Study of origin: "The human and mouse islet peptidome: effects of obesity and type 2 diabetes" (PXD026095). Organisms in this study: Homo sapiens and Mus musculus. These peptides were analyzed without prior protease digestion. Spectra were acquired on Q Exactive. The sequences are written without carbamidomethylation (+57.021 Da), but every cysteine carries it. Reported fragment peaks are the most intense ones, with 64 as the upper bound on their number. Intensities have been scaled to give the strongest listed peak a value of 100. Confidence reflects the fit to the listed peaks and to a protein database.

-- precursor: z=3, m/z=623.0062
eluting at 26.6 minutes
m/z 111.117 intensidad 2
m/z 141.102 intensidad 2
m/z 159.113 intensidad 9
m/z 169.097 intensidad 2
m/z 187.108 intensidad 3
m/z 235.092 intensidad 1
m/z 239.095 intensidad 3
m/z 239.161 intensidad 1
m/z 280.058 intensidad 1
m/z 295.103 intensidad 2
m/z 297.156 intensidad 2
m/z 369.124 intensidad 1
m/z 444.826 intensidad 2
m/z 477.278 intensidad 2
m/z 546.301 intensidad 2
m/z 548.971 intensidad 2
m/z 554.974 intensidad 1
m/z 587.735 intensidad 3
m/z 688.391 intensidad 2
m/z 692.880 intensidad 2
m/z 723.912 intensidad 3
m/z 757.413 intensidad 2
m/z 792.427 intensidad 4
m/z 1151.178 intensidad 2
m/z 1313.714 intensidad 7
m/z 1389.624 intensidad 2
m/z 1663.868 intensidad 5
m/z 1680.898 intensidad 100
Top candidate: SVPAQAPKRTQAPTKASE (90%)
Monoisotopic mass: 1865.9959 Da
Cleavages seen: 5 of 17
Observed mass: 1865.997 Da
Order not shown by the fragments: S1-V2, A4-Q5, P7-A16, S17-E18
Matched peaks:
m/z 111.117 intensidad 2 unassigned
m/z 141.102 intensidad 2 unassigned
m/z 159.113 intensidad 9 a2
m/z 169.097 intensidad 2 b2-18
m/z 187.108 intensidad 3 b2
m/z 235.092 intensidad 1 y2
m/z 239.095 intensidad 3 unassigned
m/z 239.161 intensidad 1 unassigned
m/z 280.058 intensidad 1 unassigned
m/z 295.103 intensidad 2 unassigned
m/z 297.156 intensidad 2 int PAQ
m/z 369.124 intensidad 1 unassigned
m/z 444.826 intensidad 2 unassigned
m/z 477.278 intensidad 2 unassigned
m/z 546.301 intensidad 2 unassigned
m/z 548.971 intensidad 2 unassigned
m/z 554.974 intensidad 1 unassigned
m/z 587.735 intensidad 3 unassigned
m/z 688.391 intensidad 2 unassigned
m/z 692.880 intensidad 2 y13^2+
m/z 723.912 intensidad 3 unassigned
m/z 757.413 intensidad 2 unassigned
m/z 792.427 intensidad 4 y15^2+
m/z 1151.178 intensidad 2 unassigned
m/z 1313.714 intensidad 7 y12
m/z 1389.624 intensidad 2 unassigned
m/z 1663.868 intensidad 5 y16-17
m/z 1680.898 intensidad 100 y16